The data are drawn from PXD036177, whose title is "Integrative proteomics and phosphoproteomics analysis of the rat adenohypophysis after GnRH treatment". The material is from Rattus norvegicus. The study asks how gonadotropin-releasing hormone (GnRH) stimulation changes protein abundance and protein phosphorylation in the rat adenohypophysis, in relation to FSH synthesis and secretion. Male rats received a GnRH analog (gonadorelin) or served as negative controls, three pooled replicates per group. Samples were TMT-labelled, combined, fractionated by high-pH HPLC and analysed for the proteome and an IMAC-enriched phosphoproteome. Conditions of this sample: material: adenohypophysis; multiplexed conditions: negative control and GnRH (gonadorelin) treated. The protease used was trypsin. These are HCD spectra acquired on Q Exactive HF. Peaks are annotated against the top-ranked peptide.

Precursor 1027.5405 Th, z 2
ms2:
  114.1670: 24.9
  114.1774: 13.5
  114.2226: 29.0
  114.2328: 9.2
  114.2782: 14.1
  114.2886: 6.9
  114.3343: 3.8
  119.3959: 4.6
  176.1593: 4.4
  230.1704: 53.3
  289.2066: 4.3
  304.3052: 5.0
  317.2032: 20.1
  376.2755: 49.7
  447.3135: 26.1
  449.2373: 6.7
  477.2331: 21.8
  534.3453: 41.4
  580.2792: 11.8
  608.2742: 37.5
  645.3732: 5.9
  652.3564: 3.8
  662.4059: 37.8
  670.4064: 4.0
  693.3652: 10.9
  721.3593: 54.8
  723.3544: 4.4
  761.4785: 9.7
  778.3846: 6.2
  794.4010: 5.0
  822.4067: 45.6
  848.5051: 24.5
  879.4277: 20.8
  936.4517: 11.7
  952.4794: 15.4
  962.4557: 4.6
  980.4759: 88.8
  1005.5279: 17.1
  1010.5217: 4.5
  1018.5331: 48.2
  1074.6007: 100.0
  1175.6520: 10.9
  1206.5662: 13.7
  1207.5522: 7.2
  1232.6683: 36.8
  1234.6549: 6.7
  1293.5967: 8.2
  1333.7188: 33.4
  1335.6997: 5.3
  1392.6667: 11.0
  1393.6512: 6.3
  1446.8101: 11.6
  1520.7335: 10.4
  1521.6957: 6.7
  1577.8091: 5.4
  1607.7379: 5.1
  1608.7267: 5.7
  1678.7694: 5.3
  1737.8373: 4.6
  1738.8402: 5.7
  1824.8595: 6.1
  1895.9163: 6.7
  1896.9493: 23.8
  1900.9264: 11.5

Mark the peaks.
y(1) (376.28), y(2) (447.31), y(3) (534.35), y(4) (662.41), y(5) (761.48), y(6) (848.51), y(8) (1074.60), y(9) (1175.65), y(10) (1232.67), y(11) (1333.72), y(12) (1446.81), b(1) (317.20), b(2) (477.23), b(3) (608.27), b(4) (721.36), b(5) (822.41), b(6) (879.43), b(7) (980.48), b(9) (1206.57), b(10) (1293.60), b(11) (1392.67), b(12) (1520.73), y(4)-NH3 (645.37), b(7)-H2O (962.46), a(1) (289.21), a(2) (449.24), a(3) (580.28), a(4) (693.37), a(7) (952.48), prec-H2O^2+ (1018.53), tag ion (230.17)

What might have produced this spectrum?
[TMT6plex]-SC[Carbamidomethyl]MLTGTPESVQSAK[TMT6plex] (very strong, 99%)

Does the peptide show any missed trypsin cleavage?
None were missed.

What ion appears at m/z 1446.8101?
The ion at m/z 1446.8101 is y(12), corresponding to the last 12 residues (LTGTPESVQSAK), charge 1+.